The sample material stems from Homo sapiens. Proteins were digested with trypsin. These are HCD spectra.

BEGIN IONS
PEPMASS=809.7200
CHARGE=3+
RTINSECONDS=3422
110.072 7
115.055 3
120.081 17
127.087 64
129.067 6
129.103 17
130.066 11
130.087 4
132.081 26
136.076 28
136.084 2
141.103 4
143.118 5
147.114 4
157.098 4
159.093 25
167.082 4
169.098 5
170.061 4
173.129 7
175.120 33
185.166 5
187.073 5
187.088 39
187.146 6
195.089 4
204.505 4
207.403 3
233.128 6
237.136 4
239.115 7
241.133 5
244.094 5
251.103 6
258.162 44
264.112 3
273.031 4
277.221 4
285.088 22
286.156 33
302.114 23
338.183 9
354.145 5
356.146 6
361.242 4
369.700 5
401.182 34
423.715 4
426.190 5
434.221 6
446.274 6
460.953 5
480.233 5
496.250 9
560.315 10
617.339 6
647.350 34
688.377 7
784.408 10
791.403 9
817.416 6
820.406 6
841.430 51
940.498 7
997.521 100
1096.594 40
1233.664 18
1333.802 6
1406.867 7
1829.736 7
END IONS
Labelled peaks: 175.120: y1 | 560.315: y5 | 647.350: y6 | 784.408: y7 | 841.430: y8 | 940.498: y9 | 997.521: y10 | 1096.594: y11 | 286.156: b2 | 401.182: b3 | 258.162: a2 | 129.103: int(VG-CO) | 157.098: int(VG) | 187.073: int(EG) | 195.089: int(GH) | 237.136: int(HV) | 239.115: int(TH) | 302.114: int(WD) | 338.183: int(VTH) | 110.072: H immonium | 136.076: Y immonium | 159.093: W immonium
Ranked matches:
1. VWDYN(deam)EGEVTHVGVGHSGNITR | 90%
2. VWDYNEGEVTHVGVGHSGNITR picked at isotope +1 | 10%
A deamidated peptide is hard to tell from a heavier isotope of the unmodified one.
Mods: deamidation on N5
Mass error: +5.4 ppm
Bonds covered: 10 of 21
From protein: Cilia- and flagella-associated protein 52 (CFAP52, Q8N1V2)
Position in protein: 571-592
Species: Homo sapiens